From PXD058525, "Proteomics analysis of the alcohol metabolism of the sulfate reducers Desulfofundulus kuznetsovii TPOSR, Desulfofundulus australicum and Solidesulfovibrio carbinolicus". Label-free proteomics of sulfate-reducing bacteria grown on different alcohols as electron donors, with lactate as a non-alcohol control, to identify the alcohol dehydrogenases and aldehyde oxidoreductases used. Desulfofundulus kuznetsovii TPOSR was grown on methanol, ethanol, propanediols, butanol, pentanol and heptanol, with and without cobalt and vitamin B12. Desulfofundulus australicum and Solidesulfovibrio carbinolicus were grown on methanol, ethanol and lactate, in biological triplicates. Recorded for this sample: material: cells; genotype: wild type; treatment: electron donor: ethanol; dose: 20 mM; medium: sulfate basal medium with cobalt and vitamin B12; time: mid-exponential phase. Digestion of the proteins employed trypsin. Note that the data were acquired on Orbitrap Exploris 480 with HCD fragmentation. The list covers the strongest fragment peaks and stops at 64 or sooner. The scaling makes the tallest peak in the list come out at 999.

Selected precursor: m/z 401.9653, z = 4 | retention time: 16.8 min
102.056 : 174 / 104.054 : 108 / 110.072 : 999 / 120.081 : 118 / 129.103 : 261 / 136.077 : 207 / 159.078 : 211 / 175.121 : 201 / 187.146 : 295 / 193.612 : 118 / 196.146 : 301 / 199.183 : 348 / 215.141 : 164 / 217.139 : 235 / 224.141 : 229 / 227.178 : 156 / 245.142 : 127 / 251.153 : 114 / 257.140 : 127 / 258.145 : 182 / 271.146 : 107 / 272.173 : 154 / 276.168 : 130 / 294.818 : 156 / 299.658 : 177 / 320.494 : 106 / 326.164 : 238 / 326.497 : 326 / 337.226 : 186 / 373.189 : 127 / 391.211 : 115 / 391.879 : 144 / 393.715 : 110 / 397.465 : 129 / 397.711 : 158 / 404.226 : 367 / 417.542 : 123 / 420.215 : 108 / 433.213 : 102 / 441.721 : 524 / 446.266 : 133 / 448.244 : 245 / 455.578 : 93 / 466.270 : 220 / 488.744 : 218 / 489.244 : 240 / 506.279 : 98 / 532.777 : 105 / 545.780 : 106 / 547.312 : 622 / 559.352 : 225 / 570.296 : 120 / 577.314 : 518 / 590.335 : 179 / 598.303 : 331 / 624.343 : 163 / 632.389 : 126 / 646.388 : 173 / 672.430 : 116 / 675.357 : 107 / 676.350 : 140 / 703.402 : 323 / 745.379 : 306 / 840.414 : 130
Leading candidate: QLLE[Dehydrated]TGVHFGHQTR (toss-up, 55%); or QLLET[Dehydrated]GVHFGHQTR (long shot, 30%)
From protein: Small ribosomal subunit protein uS2 (rpsB, A0A4P6HGZ6)
Precursor neutral mass: 1603.832 Da
Peak assignments under the best match: imm. H 110.072; imm. F 120.081; y1 175.121; y3-H2O²⁺ 193.612; b2-H2O 224.141; int. TGV 258.145; y4²⁺ 271.146; y2 276.168; y7³⁺ 294.818; y5²⁺ 299.658; b3-H2O 337.226; y6²⁺ 373.189; p-H2O⁴⁺ 397.465; p-NH3⁴⁺ 397.711; y3 404.226; y11³⁺ 417.542; y7-NH3²⁺ 433.213; y7²⁺ 441.721; b4 466.270; b10²⁺ 532.777; y10²⁺ 570.296; y5 598.303; b6 624.343; y6 745.379